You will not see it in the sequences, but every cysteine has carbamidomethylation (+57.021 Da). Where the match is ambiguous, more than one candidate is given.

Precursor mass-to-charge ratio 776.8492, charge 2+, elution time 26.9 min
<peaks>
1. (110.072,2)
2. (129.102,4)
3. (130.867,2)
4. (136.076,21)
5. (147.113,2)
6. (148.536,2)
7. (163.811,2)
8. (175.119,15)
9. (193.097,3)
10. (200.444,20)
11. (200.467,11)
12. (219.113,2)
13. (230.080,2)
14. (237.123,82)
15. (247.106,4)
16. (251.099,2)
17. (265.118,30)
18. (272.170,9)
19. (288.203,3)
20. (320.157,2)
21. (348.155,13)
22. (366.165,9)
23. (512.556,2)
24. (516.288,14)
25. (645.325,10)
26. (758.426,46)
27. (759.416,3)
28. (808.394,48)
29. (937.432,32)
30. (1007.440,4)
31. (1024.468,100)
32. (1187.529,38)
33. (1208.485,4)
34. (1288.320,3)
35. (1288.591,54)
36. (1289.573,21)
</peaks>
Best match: TYTYSEYENQVR (99%)
Molecular formula: C68H97N17O25
Error: -0.2 ppm
Intensity explained: 68%
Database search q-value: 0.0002
Species: Apis mellifera
Residues the ladder does not order: T1-Y2, N9-V11
Ion assignments: 136.076 [imm(Y)]; 175.119 [y1]; 237.123 [a2]; 247.106 [b2-H2O]; 265.118 [b2]; 348.155 [b3-H2O]; 366.165 [b3]; 516.288 [y4]; 645.325 [y5]; 808.394 [y6]; 937.432 [y7]; 1007.440 [y8-NH3]; 1024.468 [y8]; 1187.529 [y9]

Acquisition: In terms of species, the sample is from Apis mellifera. Proteolysis: trypsin. Acquisition was done on Q Exactive.